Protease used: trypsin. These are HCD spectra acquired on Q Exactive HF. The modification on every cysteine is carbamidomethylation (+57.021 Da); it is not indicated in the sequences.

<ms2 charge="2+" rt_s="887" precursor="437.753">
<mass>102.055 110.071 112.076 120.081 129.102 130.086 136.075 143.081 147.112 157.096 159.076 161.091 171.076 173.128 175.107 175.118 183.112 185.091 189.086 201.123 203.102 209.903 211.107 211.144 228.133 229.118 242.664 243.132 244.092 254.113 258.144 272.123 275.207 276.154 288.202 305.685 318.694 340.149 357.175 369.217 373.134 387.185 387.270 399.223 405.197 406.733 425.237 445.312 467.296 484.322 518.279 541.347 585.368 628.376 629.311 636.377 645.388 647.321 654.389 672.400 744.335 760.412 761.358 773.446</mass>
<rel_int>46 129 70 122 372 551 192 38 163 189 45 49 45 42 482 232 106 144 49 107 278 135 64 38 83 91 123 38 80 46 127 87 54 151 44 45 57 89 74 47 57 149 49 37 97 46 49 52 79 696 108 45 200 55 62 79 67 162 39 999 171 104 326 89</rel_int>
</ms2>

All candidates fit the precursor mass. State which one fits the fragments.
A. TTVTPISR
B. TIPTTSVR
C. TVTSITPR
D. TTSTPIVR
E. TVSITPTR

Option D, TTSTPIVR. Looking at matched b and y ions, we get 4 for A, 2 for B, 3 for C, 8 for D and 3 for E.

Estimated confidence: 99%
Peak identities:
* 175.118 = y1
* 387.270 = y3
* 484.322 = y4
* 242.664 = y4^2+
* 585.368 = y5
* 672.400 = y6
* 773.446 = y7
* 203.102 = b2
* 467.296 = y4-NH3
* 654.389 = y6-H2O
* 185.091 = b2-H2O
* 272.123 = b3-H2O
* 175.107 = a2
* 161.091 = int. TS-CO
* 171.076 = int. TS-H2O
* 189.086 = int. TS
* 211.144 = int. PI
* 387.185 = int. TSTP
* 399.223 = int. STPI